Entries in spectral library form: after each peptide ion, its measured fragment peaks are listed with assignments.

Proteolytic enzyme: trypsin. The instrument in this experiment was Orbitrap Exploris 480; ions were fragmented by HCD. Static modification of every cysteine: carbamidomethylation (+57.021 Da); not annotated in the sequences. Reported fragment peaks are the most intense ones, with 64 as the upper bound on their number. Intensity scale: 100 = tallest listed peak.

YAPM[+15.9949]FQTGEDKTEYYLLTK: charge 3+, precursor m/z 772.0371
[
'1409.687': 6
'1408.692': 6
'1290.628': 8
'1203.450': 6
'1130.596': 19
'1079.529': 33
'1040.497': 9 = y17++
'1037.473': 7
'1030.540': 16 = y8
'1017.514': 27
'1008.492': 11 = y17-CH4SO++
'992.469': 9
'960.470': 9
'946.504': 22
'929.491': 12 = y7
'918.447': 49 = y15++
'853.440': 6
'847.407': 16
'836.410': 6 = y14-NH3++
'835.475': 6
'800.448': 12 = y6
'799.413': 7
'780.885': 6 = y13++
'748.344': 13
'745.340': 20
'740.354': 7
'698.427': 6
'694.338': 49
'693.999': 18 = y17+++
'672.664': 8
'660.252': 6
'541.276': 8
'540.266': 6
'520.218': 7 = internal-PM[+15.9949]FQ
'470.242': 12
'392.159': 7 = internal-PM[+15.9949]F
'371.172': 23
'361.243': 12 = y3
'261.122': 8
'258.088': 30
'248.159': 25 = y2
'245.094': 28
'235.106': 19 = b2
'233.126': 15
'230.095': 7
'227.174': 13
'227.101': 6
'226.117': 9
'215.138': 7
'207.111': 54 = a2
'204.133': 6
'201.122': 9
'199.179': 15
'181.096': 12
'175.118': 11
'171.112': 7
'159.091': 8
'153.101': 11
'147.112': 28 = y1
'136.075': 100 = Y immonium
'130.085': 12 = y1-NH3
'129.101': 58 = y1-H2O
'120.080': 37 = F immonium
'110.071': 11
]
Estimated confidence: confident, 99%

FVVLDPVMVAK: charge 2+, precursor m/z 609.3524
[
'1013.438': 19
'973.540': 11
'971.558': 13 = y9
'892.516': 17
'872.481': 12 = y8
'850.372': 13
'826.500': 19
'759.394': 13 = y7
'735.354': 11
'644.378': 25 = y6
'616.367': 13
'488.248': 17
'388.254': 14
'355.068': 15
'339.163': 17
'325.184': 25
'297.191': 17
'280.164': 18
'277.149': 12
'277.083': 20
'275.171': 11
'259.073': 19
'258.144': 14
'247.142': 35 = b2
'246.179': 14
'244.092': 26
'243.131': 12
'229.117': 15
'228.134': 12
'219.148': 51 = a2
'215.138': 26
'212.102': 58
'201.122': 17 = y2-NH3
'200.138': 24 = y2-H2O
'197.127': 21
'196.059': 11
'187.143': 15
'187.070': 27
'185.163': 16
'185.091': 11
'184.107': 14
'183.149': 11
'183.111': 24
'175.118': 27
'173.127': 19
'171.111': 25
'169.132': 22
'167.079': 13
'159.091': 20
'159.076': 34
'157.133': 11
'155.080': 35
'147.112': 52 = y1
'147.076': 14
'143.117': 31
'136.075': 55
'133.060': 19
'133.042': 15
'130.085': 27 = y1-NH3
'129.101': 63 = y1-H2O
'129.065': 14
'127.086': 14
'120.080': 100 = F immonium
'110.071': 28
]
Estimated confidence: confident, 99%

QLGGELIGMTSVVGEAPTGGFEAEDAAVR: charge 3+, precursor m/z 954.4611
[
'1577.707': 12
'1576.725': 13 = y16
'1390.665': 17 = y14
'1319.610': 100 = y13
'1302.597': 10 = y13-NH3
'1278.630': 12
'1277.614': 10
'1223.561': 13
'1222.579': 19 = y12
'1188.553': 11
'1187.594': 10
'1174.609': 44
'1168.569': 10
'1165.560': 17
'1164.529': 13
'1161.573': 10
'1121.517': 32 = y11
'1093.593': 14
'1074.533': 10
'1069.519': 14 = b11-H2O
'1064.482': 18 = y10
'1019.510': 10
'1011.546': 15
'1007.481': 10 = y9
'946.458': 15
'945.446': 10
'936.452': 11
'922.439': 11 = y19-H2O++
'901.425': 24
'891.443': 11
'887.931': 14 = y18++
'887.428': 10
'860.415': 10 = y8
'731.364': 20 = y7
'695.826': 11 = y14++
'660.308': 29 = y13++
'598.311': 10 = b6
'581.289': 15 = b6-NH3
'573.313': 19
'526.761': 11
'468.202': 18 = b5-NH3
'457.259': 10
'416.261': 16 = y4
'385.134': 10
'286.137': 11 = internal-VGE
'244.128': 17
'244.091': 19 = internal-GGE
'242.148': 13 = b2
'228.133': 10 = internal-LGG
'226.117': 13
'215.138': 18
'213.085': 11
'201.122': 13
'199.106': 13 = internal-PT
'197.127': 15
'187.142': 17
'187.070': 19 = internal-GE
'175.118': 24 = y1
'171.111': 18 = internal-LG
'159.091': 16
'147.112': 15
'136.075': 47
'129.101': 56
'120.080': 35 = F immonium
]
Estimated confidence: fairly confident, 90%

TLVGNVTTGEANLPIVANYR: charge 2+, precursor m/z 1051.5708
[
'1789.918': 13
'1788.891': 15 = y17
'1731.874': 7 = y16
'1618.833': 15
'1617.857': 17 = y15
'1518.780': 100 = y14
'1502.801': 7
'1501.772': 10 = y14-NH3
'1419.716': 7
'1417.732': 55 = y13
'1316.688': 62 = y12
'1270.654': 6 = b13
'1259.650': 16 = y11
'1130.628': 38 = y10
'1060.574': 14
'1059.591': 23 = y9
'1043.010': 6
'1042.525': 7
'1034.478': 12
'1033.491': 11
'1020.487': 7
'987.511': 7
'960.486': 7
'959.469': 6
'946.539': 8
'945.551': 16 = y8
'832.462': 93 = y7
'829.450': 7
'815.429': 7 = y7-NH3
'622.330': 19 = y5
'584.341': 16 = b6
'568.305': 7
'567.311': 10 = b6-NH3
'566.330': 7 = b6-H2O
'549.295': 6
'523.260': 35 = y4
'485.264': 14 = b5
'468.246': 15 = b5-NH3
'467.256': 10 = b5-H2O
'452.224': 15 = y3
'440.244': 8
'432.255': 21
'372.184': 7 = internal-GNVT
'370.204': 9 = internal-VGNV
'342.210': 8
'314.206': 8 = b3
'279.133': 9
'271.138': 19 = internal-VGN
'215.137': 43 = b2
'201.122': 10 = internal-VT
'197.127': 9 = b2-H2O
'187.142': 27 = a2
'185.090': 7
'175.118': 28 = y1
'172.069': 7 = internal-GN
'171.113': 8 = internal-VA
'147.112': 9
'143.117': 6 = internal-VA-CO
'136.075': 23 = Y immonium
'129.102': 20
'120.080': 9
'116.836': 11
'116.723': 8
'110.071': 9
]
Estimated confidence: confident, 99%

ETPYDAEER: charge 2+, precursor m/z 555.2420
[
'898.482': 7
'894.397': 22
'879.380': 33 = y7
'872.450': 4
'834.463': 12
'833.447': 20
'785.396': 30
'782.330': 31 = y6
'739.370': 7
'735.328': 4
'734.311': 6
'721.396': 23
'619.266': 28 = y5
'607.281': 11
'540.275': 5
'510.231': 4
'504.240': 16 = y4
'492.261': 9
'464.257': 4
'457.211': 4
'440.194': 26 = y7++
'409.282': 15
'395.205': 18
'393.198': 15
'376.150': 7 = internal-PYD
'327.202': 7
'311.172': 5
'310.212': 5
'304.162': 9 = y2
'303.178': 9
'296.196': 23
'294.148': 5
'265.085': 4
'261.124': 4
'260.198': 9
'258.144': 5
'249.159': 15
'240.133': 4
'233.128': 22
'231.096': 4 = b2
'214.118': 65
'213.086': 6 = b2-H2O
'203.102': 11 = a2
'201.124': 7
'198.088': 8
'197.128': 7
'187.144': 6
'186.123': 100
'185.165': 4
'185.092': 16
'175.119': 22 = y1
'169.097': 15
'147.112': 21
'141.102': 8
'140.071': 12
'136.075': 35 = Y immonium
'133.043': 5
'130.086': 11
'129.102': 61
'127.086': 7
'122.081': 11
'120.081': 11
'112.087': 4 = R-NH3 immonium
'110.071': 20
]
Estimated confidence: confident, 99%